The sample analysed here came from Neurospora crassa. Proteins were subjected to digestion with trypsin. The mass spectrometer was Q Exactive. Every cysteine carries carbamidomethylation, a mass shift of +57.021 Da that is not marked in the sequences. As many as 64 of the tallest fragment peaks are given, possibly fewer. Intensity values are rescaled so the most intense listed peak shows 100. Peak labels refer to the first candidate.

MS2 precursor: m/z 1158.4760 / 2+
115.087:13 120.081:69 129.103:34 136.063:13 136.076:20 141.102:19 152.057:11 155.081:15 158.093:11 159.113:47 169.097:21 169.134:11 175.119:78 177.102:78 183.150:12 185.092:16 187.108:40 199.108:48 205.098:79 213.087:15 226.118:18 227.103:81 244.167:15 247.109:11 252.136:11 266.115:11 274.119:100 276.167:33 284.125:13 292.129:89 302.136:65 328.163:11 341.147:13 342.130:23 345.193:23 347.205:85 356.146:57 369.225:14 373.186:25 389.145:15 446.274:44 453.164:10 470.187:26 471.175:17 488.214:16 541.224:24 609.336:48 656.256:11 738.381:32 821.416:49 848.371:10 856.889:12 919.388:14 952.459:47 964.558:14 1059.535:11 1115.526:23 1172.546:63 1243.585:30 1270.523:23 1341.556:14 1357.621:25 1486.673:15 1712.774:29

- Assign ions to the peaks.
  120.081 is imm. F; 136.076 is imm. Y; 158.093 is y1-17; 159.113 is internal SV-28; 169.097 is internal SV-18; 175.119 is y1; 177.102 is a2; 185.092 is internal DP-28; 187.108 is internal SV; 199.108 is internal PE-28; 205.098 is b2; 213.087 is internal DP; 227.103 is internal PE; 274.119 is b3-18; 276.167 is y2; 284.125 is internal SVD-18; 292.129 is b3; 302.136 is internal SVD; 342.130 is internal DPE; 347.205 is y3; 356.146 is internal PEE; 373.186 is b4-18; 446.274 is y4; 470.187 is internal PEEN; 471.175 is internal DPEE; 488.214 is b5-18; 541.224 is internal PEENA; 609.336 is y5; 738.381 is y6; 821.416 is y7-98; 856.889 is y15-98^2; 919.388 is y7; 952.459 is y8-98; 1115.526 is y9-98; 1172.546 is y10-98; 1243.585 is y11-98; 1270.523 is y10; 1341.556 is y11; 1357.621 is y12-98; 1486.673 is y13-98; 1712.774 is y15-98

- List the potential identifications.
  GFSVDPEENAGYMT[+79.9663]EYVATR
Assignment confidence: confident, 99%

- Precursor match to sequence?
  m/z (calc) = 1158.4799; error = -3.4 ppm.

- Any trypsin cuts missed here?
  Missed cleavages: none.